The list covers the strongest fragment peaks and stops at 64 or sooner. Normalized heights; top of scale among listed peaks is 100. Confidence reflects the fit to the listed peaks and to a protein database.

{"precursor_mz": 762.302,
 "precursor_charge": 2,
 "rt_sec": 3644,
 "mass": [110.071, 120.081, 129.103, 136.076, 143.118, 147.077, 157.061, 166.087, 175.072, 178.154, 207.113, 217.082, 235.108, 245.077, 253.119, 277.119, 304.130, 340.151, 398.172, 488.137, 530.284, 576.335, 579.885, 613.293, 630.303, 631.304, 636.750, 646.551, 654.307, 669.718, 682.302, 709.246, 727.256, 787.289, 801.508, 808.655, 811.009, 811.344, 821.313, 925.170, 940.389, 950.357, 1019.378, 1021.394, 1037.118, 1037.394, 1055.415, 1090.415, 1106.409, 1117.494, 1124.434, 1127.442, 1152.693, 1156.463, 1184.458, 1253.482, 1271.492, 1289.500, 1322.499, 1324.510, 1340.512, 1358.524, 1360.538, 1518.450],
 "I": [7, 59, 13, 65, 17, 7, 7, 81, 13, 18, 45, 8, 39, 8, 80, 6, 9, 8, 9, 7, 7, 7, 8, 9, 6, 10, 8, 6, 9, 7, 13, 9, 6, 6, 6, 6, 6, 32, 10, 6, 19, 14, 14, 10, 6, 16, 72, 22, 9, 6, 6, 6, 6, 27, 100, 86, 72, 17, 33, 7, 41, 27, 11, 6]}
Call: YAYFHEEDESSF (high, 99%)
Formula: C70H86N14O25; Bond coverage: 10 of 11; Organism: Homo sapiens; Measured neutral mass: 1522.589 Da; Stretches of unproven order: F4-H5
Ion assignments:
ion	m/z
y1	166.09
y2	253.12
y3	340.15
y10	1289.50
y11	1360.54
b2	235.11
b3	398.17
b5	682.30
b6	811.34
b7	940.39
b8	1055.42
b9	1184.46
b10	1271.49
b11	1358.52
b10-H2O	1253.48
b11-H2O	1340.51
a2	207.11
a5	654.31
a9	1156.46
internal SS-CO	147.08
internal SS-H2O	157.06
internal SS	175.07
internal ES	217.08
internal ED	245.08
H immonium	110.07
F immonium	120.08
Y immonium	136.08

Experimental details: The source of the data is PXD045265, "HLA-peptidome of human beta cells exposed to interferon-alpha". Sample origin: Homo sapiens. Sample details: strain: ECN90 beta-cell line; material: pancreatic beta cells; treatment: interferon-alpha; fraction: odd HPLC fractions pool. Sample preparation did not include digestion with a protease. Recorded on Q Exactive HF.